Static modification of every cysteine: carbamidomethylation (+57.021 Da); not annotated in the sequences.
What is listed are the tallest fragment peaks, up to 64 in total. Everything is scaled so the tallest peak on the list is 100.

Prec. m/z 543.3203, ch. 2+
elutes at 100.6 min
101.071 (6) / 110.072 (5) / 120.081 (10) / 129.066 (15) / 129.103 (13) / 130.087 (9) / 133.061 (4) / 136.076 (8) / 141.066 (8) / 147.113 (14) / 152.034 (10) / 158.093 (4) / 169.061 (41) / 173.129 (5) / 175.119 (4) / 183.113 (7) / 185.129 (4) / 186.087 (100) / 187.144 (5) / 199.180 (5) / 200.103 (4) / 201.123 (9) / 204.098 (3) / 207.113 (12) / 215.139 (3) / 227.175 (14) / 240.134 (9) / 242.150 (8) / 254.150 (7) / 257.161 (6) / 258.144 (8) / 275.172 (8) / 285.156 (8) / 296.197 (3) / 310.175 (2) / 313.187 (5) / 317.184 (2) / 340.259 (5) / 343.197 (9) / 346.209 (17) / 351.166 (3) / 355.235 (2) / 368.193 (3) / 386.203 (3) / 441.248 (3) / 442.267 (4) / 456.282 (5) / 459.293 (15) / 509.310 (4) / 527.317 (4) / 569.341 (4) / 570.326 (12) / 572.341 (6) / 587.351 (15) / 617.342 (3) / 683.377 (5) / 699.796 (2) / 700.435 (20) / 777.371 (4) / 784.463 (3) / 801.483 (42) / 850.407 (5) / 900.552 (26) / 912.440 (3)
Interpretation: GQVTIQLAQK
Confidence: 0.99
Calculated monoisotopic mass: 1084.6241 Da
Cleavages seen: 8 of 9
Protein: SUN domain-containing protein 5 (SUN5, Q8TC36)
Protein's organism: Homo sapiens
Precursor neutral mass: 1084.626 Da
Fragment matches:
  101.07 immonium Q
  129.10 y1-H2O
  130.09 y1-NH3
  147.11 y1
  158.09 a2
  169.06 b2-NH3
  173.13 internal-VT-CO
  183.11 internal-VT-H2O
  185.13 internal-LA
  186.09 b2
  187.14 internal-TI-CO
  200.10 internal-AQ
  201.12 internal-VT
  215.14 internal-TI
  242.15 internal-IQ
  257.16 a3
  258.14 y2-NH3
  275.17 y2
  285.16 b3
  313.19 internal-QLA
  343.20 internal-TIQ
  346.21 y3
  355.24 internal-IQL
  368.19 b4-H2O
  386.20 b4
  441.25 internal-QLAQ
  442.27 y4-NH3
  456.28 internal-TIQL
  459.29 y4
  570.33 y5-NH3
  587.35 y5
  700.44 y6
  784.46 y7-NH3
  801.48 y7
  900.55 y8

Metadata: This sample is of Homo sapiens origin. Conditions of this sample: material: ejaculated spermatozoa. Digestion protease: trypsin. How were the ions fragmented? By HCD.